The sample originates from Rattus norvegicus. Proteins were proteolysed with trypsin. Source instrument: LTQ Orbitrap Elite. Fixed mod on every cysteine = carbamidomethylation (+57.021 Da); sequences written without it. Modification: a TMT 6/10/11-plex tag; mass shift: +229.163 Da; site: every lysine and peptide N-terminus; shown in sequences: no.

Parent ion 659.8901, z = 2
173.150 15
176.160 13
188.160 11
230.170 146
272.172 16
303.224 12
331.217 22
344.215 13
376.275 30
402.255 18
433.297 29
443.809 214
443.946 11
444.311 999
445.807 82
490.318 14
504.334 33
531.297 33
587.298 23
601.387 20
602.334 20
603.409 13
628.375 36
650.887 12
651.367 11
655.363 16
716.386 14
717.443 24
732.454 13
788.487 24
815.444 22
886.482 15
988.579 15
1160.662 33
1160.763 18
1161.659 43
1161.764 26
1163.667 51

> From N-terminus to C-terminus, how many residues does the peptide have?
The peptide has 10 residues.

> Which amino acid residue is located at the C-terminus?
K, that is, lysine.

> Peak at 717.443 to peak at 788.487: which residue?
The spacing of 71.044 matches alanine (A), whose residue mass is 71.037.

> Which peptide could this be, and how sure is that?
TAEAGGVAGK
Est. probability: 99%
Competing matches: none found

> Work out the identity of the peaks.
tag ion = 230.170; a1 = 303.224; b1 = 331.217; y1 = 376.275; b2 = 402.255; y2 = 433.297; y3 = 504.334; b3 = 531.297; b4 = 602.334; p-H2O²⁺ = 650.887; y6 = 717.443; y7 = 788.487; b7 = 815.444; b8 = 886.482

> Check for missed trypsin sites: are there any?
There are none.

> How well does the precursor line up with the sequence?
Theoretical m/z = 659.8902, thus error = -0.1 ppm.

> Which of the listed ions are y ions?
y1, y2, y3, y6 and y7.

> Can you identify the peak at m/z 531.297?
Ion b3 is the peak at m/z 531.297: the first 3 residues (TAE), charge 1+.